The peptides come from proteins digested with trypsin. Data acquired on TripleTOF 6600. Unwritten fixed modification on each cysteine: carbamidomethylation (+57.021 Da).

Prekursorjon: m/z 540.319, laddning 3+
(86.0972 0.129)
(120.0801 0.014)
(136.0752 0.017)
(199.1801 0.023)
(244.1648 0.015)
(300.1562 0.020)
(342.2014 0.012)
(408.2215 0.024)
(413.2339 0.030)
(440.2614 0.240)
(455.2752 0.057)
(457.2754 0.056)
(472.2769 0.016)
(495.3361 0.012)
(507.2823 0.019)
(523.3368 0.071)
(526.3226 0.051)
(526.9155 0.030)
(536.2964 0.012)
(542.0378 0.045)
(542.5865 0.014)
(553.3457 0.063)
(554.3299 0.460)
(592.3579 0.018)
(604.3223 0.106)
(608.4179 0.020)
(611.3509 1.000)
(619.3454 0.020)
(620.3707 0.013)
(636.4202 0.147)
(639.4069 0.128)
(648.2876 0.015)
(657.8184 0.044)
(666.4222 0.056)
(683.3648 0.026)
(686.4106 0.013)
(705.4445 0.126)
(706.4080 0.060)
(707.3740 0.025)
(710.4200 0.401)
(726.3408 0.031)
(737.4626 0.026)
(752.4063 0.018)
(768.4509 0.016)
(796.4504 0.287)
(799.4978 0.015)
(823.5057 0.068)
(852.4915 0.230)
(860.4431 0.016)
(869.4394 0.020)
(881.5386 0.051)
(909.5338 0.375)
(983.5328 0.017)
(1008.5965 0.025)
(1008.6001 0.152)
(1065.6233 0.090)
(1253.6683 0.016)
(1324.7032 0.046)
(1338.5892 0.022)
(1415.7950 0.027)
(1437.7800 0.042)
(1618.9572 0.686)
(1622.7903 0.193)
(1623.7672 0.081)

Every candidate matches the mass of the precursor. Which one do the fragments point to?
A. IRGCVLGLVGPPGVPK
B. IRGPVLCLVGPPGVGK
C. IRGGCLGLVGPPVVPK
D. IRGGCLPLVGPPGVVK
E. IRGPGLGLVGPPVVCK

B: IRGPVLCLVGPPGVGK. In terms of matched b and y ions, the counts are 1 for A, 13 for B, 3 for C, 0 for D and 0 for E.

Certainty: confident, 99%
Marked peaks: y7 at 611.3509; y6 at 554.3299; y8 at 710.4200; b8 at 909.5338; b7 at 796.4504; b9 at 1008.6001; b6 at 636.4202; imm(L/I) at 86.0972; b10 at 1065.6233; b5 at 523.3368; y9 at 823.5057; b8++ at 455.2752; y5 at 457.2754; a8 at 881.5386; int PPGVG at 408.2215; y10 at 983.5328; a7 at 768.4509
Probably co-isolated: ILDALLPPAR, 2+, precursor 539.83. Ions: b3 at 342.2014; y4 at 440.2614; b5 at 526.3226; y5 at 553.3457; b6 at 639.4069; y7 at 737.4626; y8 at 852.4915